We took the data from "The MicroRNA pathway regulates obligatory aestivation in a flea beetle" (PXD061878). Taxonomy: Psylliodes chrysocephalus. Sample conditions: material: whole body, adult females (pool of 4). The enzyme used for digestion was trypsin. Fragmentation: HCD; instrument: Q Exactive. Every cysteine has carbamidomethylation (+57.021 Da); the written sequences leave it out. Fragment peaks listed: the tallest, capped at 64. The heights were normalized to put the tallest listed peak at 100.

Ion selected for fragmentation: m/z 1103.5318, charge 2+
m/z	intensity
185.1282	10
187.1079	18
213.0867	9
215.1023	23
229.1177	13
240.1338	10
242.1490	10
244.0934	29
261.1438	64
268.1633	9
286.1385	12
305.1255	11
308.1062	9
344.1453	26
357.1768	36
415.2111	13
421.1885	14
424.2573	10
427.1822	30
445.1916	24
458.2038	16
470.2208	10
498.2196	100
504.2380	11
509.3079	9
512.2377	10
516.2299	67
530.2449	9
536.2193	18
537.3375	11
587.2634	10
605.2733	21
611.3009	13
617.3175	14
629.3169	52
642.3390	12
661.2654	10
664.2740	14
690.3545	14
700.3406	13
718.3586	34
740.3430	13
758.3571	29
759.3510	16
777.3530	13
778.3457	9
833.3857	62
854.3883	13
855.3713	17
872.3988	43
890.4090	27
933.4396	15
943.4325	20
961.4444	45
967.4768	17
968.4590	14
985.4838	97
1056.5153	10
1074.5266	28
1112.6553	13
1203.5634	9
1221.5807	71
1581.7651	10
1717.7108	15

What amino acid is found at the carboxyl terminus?
Glutamate, i.e. E.

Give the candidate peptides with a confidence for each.
DVETAIENIPSLCFLDGALE
Reliability: almost certain, 99%
Could also be: nothing close

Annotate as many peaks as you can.
int. AI at 185.1282, a2 at 187.1079, b2 at 215.1023, int. VE at 229.1177, int. GAL at 242.1490, int. EN at 244.0934, y2 at 261.1438, int. LDG at 286.1385, int. CF at 308.1062, b3 at 344.1453, int. IEN at 357.1768, int. LCF at 421.1885, b4-H2O at 427.1822, b4 at 445.1916, int. PSLC at 458.2038, b5-H2O at 498.2196, b5 at 516.2299, int. CFLD at 536.2193, int. PSLCF at 605.2733, b6-H2O at 611.3009, y6 at 617.3175, b6 at 629.3169, int. PSLCFL at 718.3586, b7-H2O at 740.3430, b7 at 758.3571, b8-H2O at 854.3883, b8-NH3 at 855.3713, b8 at 872.3988, b9-H2O at 967.4768, b9-NH3 at 968.4590, b9 at 985.4838, y11-H2O at 1203.5634, y11 at 1221.5807

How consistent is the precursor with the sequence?
The error is -0.9 ppm, given a calculated m/z of 1103.5328.

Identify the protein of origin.
Transcription factor CBF/NF-Y/archaeal histone domain-containing protein (PSYICH_LOCUS15480, A0A9P0GGM5), residues 103 to 122.

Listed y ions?
y2, y6 and y11.

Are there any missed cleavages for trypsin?
No missed cleavages.